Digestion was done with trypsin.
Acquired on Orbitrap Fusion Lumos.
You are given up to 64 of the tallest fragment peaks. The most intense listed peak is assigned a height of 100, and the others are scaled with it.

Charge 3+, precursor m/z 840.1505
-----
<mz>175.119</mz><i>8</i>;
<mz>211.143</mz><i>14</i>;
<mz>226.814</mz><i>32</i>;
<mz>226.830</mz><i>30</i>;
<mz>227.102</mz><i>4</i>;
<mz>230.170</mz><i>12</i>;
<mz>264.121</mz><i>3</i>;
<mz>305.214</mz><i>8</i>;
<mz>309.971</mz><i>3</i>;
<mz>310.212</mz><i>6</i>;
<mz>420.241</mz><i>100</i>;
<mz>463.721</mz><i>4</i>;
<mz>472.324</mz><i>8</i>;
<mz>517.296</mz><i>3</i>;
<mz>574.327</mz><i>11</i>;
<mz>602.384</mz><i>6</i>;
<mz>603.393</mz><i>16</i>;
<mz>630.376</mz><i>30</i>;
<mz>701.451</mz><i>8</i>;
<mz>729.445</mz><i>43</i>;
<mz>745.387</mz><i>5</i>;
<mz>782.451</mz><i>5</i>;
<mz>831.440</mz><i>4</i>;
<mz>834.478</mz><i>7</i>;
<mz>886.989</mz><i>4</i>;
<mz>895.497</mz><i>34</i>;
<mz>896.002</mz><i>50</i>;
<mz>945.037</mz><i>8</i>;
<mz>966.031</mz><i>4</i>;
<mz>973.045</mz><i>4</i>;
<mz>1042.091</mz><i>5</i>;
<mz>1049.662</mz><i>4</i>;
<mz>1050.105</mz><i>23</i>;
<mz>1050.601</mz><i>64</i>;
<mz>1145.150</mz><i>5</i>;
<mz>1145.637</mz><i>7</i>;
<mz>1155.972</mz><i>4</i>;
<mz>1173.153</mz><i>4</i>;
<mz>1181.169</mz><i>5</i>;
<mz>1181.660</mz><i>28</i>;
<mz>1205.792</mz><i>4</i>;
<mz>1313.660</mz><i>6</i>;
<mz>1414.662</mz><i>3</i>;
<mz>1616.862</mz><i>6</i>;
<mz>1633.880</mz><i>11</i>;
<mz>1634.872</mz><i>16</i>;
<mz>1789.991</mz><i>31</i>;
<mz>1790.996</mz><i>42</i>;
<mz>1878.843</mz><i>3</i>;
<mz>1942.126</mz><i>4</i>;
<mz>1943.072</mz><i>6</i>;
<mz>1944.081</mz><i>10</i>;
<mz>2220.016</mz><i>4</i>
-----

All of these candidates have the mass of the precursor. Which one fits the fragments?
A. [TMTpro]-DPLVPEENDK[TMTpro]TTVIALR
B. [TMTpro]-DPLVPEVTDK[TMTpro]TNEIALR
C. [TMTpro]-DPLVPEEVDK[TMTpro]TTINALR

Option A: [TMTpro]-DPLVPEENDK[TMTpro]TTVIALR. The number of matched b and y ions is 14 for A, 11 for B and 10 for C.

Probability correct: 99%
Explained peaks: 175.119 [y1], 472.324 [y4], 1205.792 [y8], 603.393 [y8²⁺], 782.451 [y11²⁺], 1789.991 [y13], 895.497 [y13²⁺], 945.037 [y14²⁺], 1050.105 [y16²⁺], 420.241 [b1], 517.296 [b2], 630.376 [b3], 729.445 [b4], 1313.660 [b9], 886.989 [y13-NH3²⁺], 602.384 [a3], 701.451 [a4], 834.478 [precursor-NH3³⁺], 211.143 [int PL], 227.102 [int PE], 310.212 [int PLV], 305.214 [cleaved tag], 896.002 [y13²⁺+i], 1790.996 [y13+i]